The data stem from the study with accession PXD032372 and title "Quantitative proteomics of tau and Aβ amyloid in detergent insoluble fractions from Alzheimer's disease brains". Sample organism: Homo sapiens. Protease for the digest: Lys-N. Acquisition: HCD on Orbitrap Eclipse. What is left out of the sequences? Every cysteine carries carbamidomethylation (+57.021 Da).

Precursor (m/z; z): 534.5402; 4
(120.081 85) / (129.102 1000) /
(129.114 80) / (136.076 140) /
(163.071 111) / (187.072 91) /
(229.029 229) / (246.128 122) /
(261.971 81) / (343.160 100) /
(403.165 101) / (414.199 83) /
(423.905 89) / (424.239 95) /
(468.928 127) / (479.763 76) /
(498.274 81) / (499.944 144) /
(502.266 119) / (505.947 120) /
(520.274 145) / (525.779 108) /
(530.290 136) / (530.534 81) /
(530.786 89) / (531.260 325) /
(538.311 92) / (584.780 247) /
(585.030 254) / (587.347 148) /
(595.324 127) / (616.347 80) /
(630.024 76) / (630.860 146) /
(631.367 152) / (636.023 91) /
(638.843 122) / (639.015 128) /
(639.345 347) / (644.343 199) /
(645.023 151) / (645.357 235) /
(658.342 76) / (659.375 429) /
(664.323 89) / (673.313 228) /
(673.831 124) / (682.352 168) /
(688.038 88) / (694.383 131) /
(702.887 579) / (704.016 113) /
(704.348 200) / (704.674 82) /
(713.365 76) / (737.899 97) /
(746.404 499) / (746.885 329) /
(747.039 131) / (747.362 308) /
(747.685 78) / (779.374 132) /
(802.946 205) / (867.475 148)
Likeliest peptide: KCIELSSGSVKLMRERNK (confidence 99%)
Theoretical neutral mass: 2134.1351 Da; Precursor mass error: -1.6 ppm; Bonds covered: 9 of 17; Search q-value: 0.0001; Species: Homo sapiens
Labelled peaks:
y1-H2O 129.102
immonium R 129.114
CIE internal 403.165
y12+++ 468.928
p-NH3++++ 530.290
b4 531.260
y9++ 587.347
b11++ 595.324
y16+++ 616.347
y10++ 630.860
y10++ 13C 631.367
b5 644.343
y11++ 659.375
y12-NH3++ 694.383
y12++ 702.887
b6-H2O 713.365
y13-NH3++ 737.899
y13++ 746.404
y14++ 802.946
y15++ 867.475